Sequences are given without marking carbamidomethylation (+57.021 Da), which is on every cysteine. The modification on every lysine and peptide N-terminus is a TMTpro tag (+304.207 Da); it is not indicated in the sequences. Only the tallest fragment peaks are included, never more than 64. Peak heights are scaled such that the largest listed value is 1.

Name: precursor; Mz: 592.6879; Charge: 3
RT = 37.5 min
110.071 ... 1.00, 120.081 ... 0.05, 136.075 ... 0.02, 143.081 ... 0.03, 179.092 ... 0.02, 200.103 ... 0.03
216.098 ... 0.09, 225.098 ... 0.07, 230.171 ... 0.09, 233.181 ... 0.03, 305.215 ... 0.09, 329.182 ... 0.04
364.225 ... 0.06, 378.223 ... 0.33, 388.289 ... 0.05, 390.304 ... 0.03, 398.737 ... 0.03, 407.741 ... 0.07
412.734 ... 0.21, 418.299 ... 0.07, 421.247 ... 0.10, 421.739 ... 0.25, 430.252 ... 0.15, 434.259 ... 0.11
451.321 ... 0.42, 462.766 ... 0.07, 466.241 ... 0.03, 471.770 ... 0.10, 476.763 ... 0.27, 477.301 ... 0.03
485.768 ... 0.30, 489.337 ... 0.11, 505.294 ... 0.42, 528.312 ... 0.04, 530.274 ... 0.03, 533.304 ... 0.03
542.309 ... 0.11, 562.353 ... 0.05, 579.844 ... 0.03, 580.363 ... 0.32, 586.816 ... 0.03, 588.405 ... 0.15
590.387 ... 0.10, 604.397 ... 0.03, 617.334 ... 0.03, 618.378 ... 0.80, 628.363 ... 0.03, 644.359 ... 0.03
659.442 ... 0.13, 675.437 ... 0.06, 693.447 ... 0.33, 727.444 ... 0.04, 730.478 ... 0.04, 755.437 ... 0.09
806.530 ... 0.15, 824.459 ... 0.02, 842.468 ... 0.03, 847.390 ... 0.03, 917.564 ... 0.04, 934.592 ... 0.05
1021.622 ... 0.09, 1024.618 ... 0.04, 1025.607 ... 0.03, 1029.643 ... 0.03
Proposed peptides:
* EAIHSQLLEK (prob. 99%)
Elemental formula: C67[13C]14H136N16[15N]4O23
Cleavages seen: 9 of 9
Protein: Prefoldin subunit 1 (PFDN1, O60925)
Position in protein: 74-83
Protein's organism: Homo sapiens
Measured neutral mass: 1775.042 Da
Residues whose order the peaks leave open: none
Marked peaks: 110.071: H immonium; 216.098: int(SQ); 225.098: int(HS); 305.215: cleaved tag; 329.182: int(SQL); 378.223: b4 2+; 412.734: b5-H2O 2+; 421.739: b5 2+; 434.259: b1; 451.321: y1; 466.241: int(IHSQ); 476.763: b6-H2O 2+; 477.301: a2; 485.768: b6 2+; 505.294: b2; 533.304: b7-H2O 2+; 542.309: b7 2+; 562.353: y2-H2O; 579.844: y7 2+; 580.363: y2; 590.387: a3; 618.378: b3; 675.437: y3-H2O; 693.447: y3; 727.444: a4; 755.437: b4; 806.530: y4; 824.459: b5-H2O; 842.468: b5; 917.564: y5-NH3; 934.592: y5; 1021.622: y6

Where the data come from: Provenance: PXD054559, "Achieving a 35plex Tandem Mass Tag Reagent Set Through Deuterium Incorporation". Species: Homo sapiens. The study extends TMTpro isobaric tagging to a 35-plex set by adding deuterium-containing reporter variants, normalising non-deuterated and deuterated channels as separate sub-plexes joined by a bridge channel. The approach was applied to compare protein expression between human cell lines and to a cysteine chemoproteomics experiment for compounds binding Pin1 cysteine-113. Conditions of this sample: material: cells. The protease here was trypsin. The fragmentation method was HCD.